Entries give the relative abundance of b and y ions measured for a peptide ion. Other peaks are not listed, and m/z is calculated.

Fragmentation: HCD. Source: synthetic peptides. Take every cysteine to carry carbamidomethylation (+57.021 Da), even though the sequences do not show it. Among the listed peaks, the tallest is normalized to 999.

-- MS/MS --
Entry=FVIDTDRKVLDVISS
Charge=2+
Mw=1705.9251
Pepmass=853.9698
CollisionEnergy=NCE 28
|Peak m/z|Relative|annotation|
|---|---|---|
|193.082|140|y2|
|247.144|999|b2|
|306.166|90|y3|
|360.228|130|b3|
|405.234|30|y4|
|475.255|100|b4|
|520.261|30|y5|
|537.801|80|b9^2|
|576.303|40|b5|
|594.343|200|b10^2|
|616.846|70|y11^2|
|633.345|30|y6|
|651.856|789|b11^2|
|674.359|30|y12^2|
|691.330|80|b6|
|701.390|859|b12^2|
|730.901|250|y13^2|
|757.932|759|b13^2|
|780.436|30|y14^2|
|801.448|300|b14^2|
|847.431|60|b7|
|975.526|110|b8|
|1016.610|110|y9|
|1074.594|220|b9|
|1187.678|220|b10|
|1232.684|60|y11|
|1302.705|240|b11|
|1347.711|100|y12|
|1401.774|130|b12|
|1460.796|110|y13|
|1514.858|50|b13|

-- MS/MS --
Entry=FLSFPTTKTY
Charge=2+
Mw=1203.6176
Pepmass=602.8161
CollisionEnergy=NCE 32
|Peak m/z|Relative|annotation|
|---|---|---|
|182.081|90|y1|
|261.160|559|b2|
|283.129|80|y2|
|348.192|300|b3|
|355.690|210|y6^2|
|411.224|180|y3|
|495.260|20|b4|
|512.271|150|y4|
|613.319|80|y5|
|693.361|30|b6|
|710.372|999|y6|
|857.440|170|y7|
|944.472|380|y8|
|1023.551|20|b9|
|1057.556|50|y9|

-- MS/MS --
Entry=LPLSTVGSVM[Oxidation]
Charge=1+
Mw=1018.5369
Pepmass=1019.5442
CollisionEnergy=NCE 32
|Peak m/z|Relative|annotation|
|---|---|---|
|166.053|779|y1|
|211.144|999|b2|
|265.122|661|y2|
|324.228|532|b3|
|352.154|221|y3|
|409.175|519|y4|
|411.260|467|b4|
|508.244|661|y5|
|512.308|675|b5|
|609.291|260|y6|
|611.376|791|b6|
|668.398|376|b7|
|696.323|208|y7|
|755.430|363|b8|
|854.498|298|b9|
|906.460|298|y9|

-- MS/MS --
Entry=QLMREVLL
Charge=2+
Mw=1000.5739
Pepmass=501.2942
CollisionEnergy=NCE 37
|Peak m/z|Relative|annotation|
|---|---|---|
|132.102|689|y1|
|242.150|46|b2|
|245.186|368|y2|
|329.671|69|b5^2|
|373.190|23|b3|
|435.747|149|b7^2|
|658.334|562|b5|
|757.403|999|b6|
|760.439|838|y6|
|870.487|207|b7|
|873.523|230|y7|

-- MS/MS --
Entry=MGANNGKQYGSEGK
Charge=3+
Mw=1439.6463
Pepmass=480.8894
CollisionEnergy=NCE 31
|Peak m/z|Relative|annotation|
|---|---|---|
|147.113|40|y1|
|189.069|90|b2|
|204.134|170|y2|
|260.106|30|b3|
|333.177|40|y3|
|420.209|40|y4|
|448.727|10|y8^2|
|477.230|170|y5|
|534.259|60|y10^2|
|591.281|150|y11^2|
|626.799|150|y12^2|
|640.294|180|y6|
|655.310|999|y13^2|
|673.309|20|b7|
|768.352|100|y7|
|896.447|20|y8|
|953.469|50|y9|
|1067.512|30|y10|
|1181.555|10|y11|

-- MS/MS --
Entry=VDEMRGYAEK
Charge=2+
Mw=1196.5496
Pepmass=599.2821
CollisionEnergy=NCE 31
|Peak m/z|Relative|annotation|
|---|---|---|
|147.113|769|y1|
|215.103|240|b2|
|276.155|220|y2|
|344.145|100|b3|
|347.193|150|y3|
|427.713|220|y7^2|
|492.234|819|y8^2|
|510.256|30|y4|
|549.748|420|y9^2|
|567.277|140|y5|
|631.287|100|b5|
|688.308|70|b6|
|723.378|80|y6|
|851.372|300|b7|
|854.419|140|y7|
|922.409|729|b8|
|983.461|270|y8|
|1051.451|999|b9|
|1098.488|500|y9|